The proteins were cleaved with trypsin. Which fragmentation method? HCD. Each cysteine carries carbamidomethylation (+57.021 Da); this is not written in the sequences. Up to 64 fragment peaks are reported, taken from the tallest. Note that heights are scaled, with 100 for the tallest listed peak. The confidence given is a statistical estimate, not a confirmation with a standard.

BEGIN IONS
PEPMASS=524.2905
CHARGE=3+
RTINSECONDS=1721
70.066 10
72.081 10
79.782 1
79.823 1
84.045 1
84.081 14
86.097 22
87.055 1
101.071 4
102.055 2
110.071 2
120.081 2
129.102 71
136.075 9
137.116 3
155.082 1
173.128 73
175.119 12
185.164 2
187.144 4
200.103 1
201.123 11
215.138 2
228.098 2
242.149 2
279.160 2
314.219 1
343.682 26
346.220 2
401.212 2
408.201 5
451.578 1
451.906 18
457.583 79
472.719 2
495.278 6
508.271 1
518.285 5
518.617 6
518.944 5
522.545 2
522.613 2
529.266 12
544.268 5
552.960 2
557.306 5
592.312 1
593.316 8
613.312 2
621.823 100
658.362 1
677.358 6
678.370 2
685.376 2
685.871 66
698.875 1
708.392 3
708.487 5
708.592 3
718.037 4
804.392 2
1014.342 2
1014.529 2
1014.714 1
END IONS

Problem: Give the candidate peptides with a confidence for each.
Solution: SIKGKLEEQ(deam)RPER
Chance of being right: 99%

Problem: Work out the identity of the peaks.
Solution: 175.119 = y1 | 401.212 = y3 | 279.160 = y4^2 | 343.682 = y5^2 | 408.201 = y6^2 | 472.719 = y7^2 | 529.266 = y8^2 | 593.316 = y9^2 | 621.823 = y10^2 | 685.871 = y11^2 | 457.583 = y11^3 | 495.278 = y12^3 | 201.123 = b2 | 698.875 = b12^2 | 613.312 = y10-17^2 | 677.358 = y11-17^2 | 173.128 = a2 | 518.285 = p-18^3 | 518.617 = p-17^3 | 314.219 = int KGK | 70.066 = imm(P) | 84.045 = imm(E-18) | 84.081 = imm(K-17) | 86.097 = imm(L/I) | 102.055 = imm(E)